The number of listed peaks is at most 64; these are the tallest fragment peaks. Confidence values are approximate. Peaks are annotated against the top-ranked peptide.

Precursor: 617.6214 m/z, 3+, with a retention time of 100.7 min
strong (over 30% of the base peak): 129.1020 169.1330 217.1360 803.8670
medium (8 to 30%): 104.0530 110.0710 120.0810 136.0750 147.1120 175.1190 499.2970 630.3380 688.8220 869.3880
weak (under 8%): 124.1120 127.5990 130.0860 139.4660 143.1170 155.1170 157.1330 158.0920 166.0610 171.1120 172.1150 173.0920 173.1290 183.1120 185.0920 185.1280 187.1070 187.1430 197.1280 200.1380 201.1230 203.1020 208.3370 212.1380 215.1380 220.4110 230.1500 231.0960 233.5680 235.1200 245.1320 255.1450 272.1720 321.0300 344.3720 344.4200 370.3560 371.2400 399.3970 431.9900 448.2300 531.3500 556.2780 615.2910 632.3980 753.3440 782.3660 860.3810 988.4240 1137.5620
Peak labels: -
Peptide call: unknown
Neutral mass: 1849.842 Da

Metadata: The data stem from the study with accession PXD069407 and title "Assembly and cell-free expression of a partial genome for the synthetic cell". The sample: material: cell-free expression reaction (PURE system); time: 16 h at 37 °C; extract: tryptic digest. Digestion of the proteins employed trypsin. Spectra were acquired on Q Exactive.